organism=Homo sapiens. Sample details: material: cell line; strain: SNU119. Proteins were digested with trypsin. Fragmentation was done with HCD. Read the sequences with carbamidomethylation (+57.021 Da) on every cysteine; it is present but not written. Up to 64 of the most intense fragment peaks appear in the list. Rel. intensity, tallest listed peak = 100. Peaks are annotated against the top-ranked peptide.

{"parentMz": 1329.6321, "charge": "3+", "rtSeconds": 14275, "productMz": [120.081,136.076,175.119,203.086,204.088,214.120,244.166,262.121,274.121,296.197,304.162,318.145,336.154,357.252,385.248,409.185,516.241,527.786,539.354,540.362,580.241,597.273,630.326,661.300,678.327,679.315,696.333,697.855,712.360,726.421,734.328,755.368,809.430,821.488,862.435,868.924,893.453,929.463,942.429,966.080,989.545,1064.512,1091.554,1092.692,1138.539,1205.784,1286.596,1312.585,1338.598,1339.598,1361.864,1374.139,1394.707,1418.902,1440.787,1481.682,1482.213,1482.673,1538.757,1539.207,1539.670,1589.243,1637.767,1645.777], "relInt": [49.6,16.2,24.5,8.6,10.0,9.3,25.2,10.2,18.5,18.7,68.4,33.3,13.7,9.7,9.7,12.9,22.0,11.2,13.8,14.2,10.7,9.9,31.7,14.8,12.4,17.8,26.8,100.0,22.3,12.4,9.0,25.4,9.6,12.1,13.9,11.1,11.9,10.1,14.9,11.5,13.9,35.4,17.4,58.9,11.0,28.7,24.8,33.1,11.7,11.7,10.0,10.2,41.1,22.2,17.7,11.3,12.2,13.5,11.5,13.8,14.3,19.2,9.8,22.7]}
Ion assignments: y1 175.12; y2 304.16; y4 516.24; y6 712.36; y9++ 527.79; y12 1394.71; y12++ 697.86; y13++ 755.37; y15++ 862.44; y18++ 1064.51; y24++ 1374.14; y26++ 1481.68; y28++ 1589.24; y29++ 1645.78; b3 336.15; b5 597.27; b6 696.33; b7 809.43; b29++ 1637.77; y22-NH3++ 1286.60; b3-H2O 318.15; b5-NH3 580.24; b6-H2O 678.33; b6-NH3 679.32; b8-NH3 893.45; internal NV 214.12; internal FN 262.12; internal VPV 296.20; internal FFN 409.19; imm F 120.08
Rank 1: STFFNVLTNSQASAENFPFCTIDPNESRVPVPDER picked at isotope +1
Estimated confidence: strong, 90%
Not ruled out: nothing close
Modified residues: only the fixed ones; Elemental formula: C174H261N47O59S; Calculated mass: 3984.8588 Da; Matched intensity: 56%; Bond coverage: 15 of 34; Stretches of unproven order: S1-F3, F4-N5, T8-N9, S10-Q11, A12-F17, P18-C20, T21-I22, P24-E26, S27-V29, P30-V31, P32-D33